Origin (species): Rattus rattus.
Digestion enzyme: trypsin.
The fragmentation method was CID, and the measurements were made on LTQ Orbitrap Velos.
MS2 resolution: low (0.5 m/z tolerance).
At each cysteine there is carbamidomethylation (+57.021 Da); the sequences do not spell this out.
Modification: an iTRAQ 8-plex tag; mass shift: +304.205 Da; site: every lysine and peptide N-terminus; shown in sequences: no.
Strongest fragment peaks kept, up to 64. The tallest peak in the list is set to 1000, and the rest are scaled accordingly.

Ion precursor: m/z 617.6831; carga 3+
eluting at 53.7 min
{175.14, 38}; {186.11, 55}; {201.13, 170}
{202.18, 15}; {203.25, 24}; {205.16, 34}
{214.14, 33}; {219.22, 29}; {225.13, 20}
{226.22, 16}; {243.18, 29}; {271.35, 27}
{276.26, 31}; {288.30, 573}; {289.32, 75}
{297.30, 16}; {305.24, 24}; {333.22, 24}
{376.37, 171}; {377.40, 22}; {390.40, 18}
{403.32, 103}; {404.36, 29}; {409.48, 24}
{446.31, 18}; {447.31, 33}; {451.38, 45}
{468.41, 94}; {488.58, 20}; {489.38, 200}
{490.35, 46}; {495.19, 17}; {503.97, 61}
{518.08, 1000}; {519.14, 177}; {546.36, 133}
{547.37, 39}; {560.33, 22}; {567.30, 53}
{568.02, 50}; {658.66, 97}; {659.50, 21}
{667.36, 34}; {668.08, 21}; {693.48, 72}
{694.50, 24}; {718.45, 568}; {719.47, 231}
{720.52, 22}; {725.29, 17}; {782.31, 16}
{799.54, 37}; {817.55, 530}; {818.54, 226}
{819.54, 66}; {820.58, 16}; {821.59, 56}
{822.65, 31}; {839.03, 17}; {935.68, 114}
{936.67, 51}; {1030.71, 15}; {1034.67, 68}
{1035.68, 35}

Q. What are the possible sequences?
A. ALGFQNVVTVDDLR
ID confidence: 0.99
Other contenders: n/a

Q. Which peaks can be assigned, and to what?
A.
175.14,y1
288.30,y2
403.32,y3
718.45,y6
817.55,y7
409.48,y7++
1030.71,y9
376.37,b1
489.38,b2
546.36,b3
693.48,b4
821.59,b5
935.68,b6
468.41,b6++
1034.67,b7
518.08,b7++
799.54,y7-H2O
658.66,b10-H2O++
377.40,b1 iso1
404.36,y3 iso1
490.35,b2 iso1
547.37,b3 iso1
694.50,b4 iso1
719.47,y6 iso1
818.54,y7 iso1
822.65,b5 iso1
936.67,b6 iso1
1035.68,b7 iso1

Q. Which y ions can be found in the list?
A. y1, y2, y3, y6, y7 and y9.

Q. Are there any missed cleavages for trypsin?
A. None were missed.